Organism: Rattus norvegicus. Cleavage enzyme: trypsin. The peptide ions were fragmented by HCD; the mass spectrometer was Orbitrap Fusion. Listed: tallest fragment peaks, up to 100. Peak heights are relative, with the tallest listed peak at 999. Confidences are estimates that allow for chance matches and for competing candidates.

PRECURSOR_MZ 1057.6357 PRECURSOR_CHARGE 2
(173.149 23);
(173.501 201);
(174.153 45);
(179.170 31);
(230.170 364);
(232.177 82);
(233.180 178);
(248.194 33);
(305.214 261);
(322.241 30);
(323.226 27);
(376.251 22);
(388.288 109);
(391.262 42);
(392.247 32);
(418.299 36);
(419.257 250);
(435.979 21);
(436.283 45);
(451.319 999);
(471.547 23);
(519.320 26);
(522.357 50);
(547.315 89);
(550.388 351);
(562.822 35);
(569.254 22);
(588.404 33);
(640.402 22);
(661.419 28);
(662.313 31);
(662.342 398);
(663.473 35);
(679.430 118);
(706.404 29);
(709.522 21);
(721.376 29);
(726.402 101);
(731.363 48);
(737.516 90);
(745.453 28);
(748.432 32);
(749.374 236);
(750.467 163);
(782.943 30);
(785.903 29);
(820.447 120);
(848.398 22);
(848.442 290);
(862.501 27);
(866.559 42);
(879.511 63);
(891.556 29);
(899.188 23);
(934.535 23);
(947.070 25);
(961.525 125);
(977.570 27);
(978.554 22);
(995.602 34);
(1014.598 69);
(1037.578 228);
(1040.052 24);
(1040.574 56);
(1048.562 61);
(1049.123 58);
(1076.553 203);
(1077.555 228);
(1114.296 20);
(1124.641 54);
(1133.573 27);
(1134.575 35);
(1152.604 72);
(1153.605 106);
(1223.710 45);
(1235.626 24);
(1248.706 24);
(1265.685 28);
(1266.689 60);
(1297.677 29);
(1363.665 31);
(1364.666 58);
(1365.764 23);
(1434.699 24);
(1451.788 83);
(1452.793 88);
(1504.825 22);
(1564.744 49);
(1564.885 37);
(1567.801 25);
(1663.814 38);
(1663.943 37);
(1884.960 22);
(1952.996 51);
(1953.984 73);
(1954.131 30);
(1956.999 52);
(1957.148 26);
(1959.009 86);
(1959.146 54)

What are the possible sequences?
[TMTpro]-K[TMTpro]EEEVNNLVK[TMTpro] [confident]

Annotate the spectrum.
305.214 -> intact tag, 451.319 -> y1, 550.388 -> y2, 663.473 -> y3, 709.522 -> a1, 726.402 -> b7++, 737.516 -> b1, 782.943 -> b8++, 866.559 -> b2, 891.556 -> y5, 995.602 -> b3, 1049.123 -> p-NH3++, 1124.641 -> b4, 1223.710 -> b5, 1248.706 -> y8, 1451.788 -> b7, 1452.793 -> b7 13C, 1564.885 -> b8, 1663.943 -> b9

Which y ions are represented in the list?
y1, y2, y3, y5 and y8.

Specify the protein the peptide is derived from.
Peroxisomal trans-2-enoyl-CoA reductase (Pecr, Q9WVK3), residues 83 to 92.

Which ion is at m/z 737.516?
The peak at m/z 737.516 belongs to b1, i.e. the first residue (K), charge 1+.

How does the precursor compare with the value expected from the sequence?
The error is +0.2 ppm relative to the theoretical m/z of 1057.6355.